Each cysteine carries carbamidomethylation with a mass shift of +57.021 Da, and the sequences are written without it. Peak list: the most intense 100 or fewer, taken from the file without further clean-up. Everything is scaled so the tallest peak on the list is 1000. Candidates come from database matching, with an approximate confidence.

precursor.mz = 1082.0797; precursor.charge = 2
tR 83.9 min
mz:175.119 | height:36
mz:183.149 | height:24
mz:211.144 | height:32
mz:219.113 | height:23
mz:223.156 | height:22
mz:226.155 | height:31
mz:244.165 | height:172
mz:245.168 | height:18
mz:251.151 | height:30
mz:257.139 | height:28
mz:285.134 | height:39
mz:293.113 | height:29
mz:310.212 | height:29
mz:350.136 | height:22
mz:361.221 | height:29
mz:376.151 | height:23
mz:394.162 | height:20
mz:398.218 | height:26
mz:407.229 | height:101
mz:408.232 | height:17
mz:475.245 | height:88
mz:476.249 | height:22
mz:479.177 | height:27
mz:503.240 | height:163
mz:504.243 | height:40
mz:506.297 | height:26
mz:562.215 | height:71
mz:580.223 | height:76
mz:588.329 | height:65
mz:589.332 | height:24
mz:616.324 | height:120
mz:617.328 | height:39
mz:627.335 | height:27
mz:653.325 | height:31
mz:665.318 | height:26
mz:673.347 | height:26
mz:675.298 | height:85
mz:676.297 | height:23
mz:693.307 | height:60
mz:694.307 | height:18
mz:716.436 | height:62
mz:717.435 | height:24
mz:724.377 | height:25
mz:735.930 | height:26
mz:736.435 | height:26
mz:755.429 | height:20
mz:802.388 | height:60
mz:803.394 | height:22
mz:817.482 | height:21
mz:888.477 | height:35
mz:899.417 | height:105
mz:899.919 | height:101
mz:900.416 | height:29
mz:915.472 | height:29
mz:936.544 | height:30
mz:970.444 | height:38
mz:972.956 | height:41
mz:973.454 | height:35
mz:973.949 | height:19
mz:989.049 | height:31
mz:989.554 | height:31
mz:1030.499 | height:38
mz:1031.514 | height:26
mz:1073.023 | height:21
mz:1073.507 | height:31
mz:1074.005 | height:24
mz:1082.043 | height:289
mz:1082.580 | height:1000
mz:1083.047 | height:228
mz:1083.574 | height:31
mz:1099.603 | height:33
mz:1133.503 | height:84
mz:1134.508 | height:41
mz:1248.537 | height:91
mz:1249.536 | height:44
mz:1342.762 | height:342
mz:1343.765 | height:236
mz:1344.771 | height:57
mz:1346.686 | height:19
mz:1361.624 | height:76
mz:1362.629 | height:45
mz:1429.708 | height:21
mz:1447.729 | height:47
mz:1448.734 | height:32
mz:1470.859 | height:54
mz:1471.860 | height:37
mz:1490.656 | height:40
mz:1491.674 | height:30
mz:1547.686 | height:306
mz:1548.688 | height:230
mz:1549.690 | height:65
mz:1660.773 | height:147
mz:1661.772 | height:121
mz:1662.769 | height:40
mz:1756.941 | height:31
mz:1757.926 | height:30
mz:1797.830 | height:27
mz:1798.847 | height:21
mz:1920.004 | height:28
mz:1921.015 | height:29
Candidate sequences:
1. ADYETLKPLSEVTPIVYPK, high
Mods: none
Calculated monoisotopic mass: 2162.1511 Da
Error: -2.9 ppm
Backbone bonds with an ion: 11 of 18
Measured neutral mass: 2162.145 Da
Residues the ladder does not order: A1-D2, P8-V12, P14-I15, P18-K19
Identified fragments: 244.165 y2 | 407.229 y3 | 506.297 y4 | 716.436 y6 | 817.482 y7 | 1342.762 y12 | 1470.859 y13 | 735.930 y13++ | 989.049 y17++ | 350.136 b3 | 479.177 b4 | 580.223 b5 | 693.307 b6 | 1346.686 b12 | 1447.729 b13 | 724.377 b13++ | 1756.941 b16 | 1920.004 b17 | 226.155 y2-H2O | 562.215 b5-H2O | 675.298 b6-H2O | 1429.708 b13-H2O | 665.318 a6 | 310.212 int PIV | 376.151 int YET-H2O | 394.162 int YET | 627.335 int PLSEVT | 245.168 y2 isotope | 408.232 y3 isotope | 676.297 b6-H2O isotope | 694.307 b6 isotope | 717.435 y6 isotope | 736.435 y13++ isotope | 989.554 y17++ isotope | 1343.765 y12 isotope | 1344.771 y12 2nd isotope | 1448.734 b13 isotope | 1471.860 y13 isotope | 1921.015 b17 isotope

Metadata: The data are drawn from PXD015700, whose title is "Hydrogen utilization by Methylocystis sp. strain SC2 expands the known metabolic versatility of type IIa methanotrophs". The sample was obtained from Methylocystis hydrogenophila. Sample conditions: strain: SC2; material: cells. Protease: trypsin. Spectra from Q Exactive.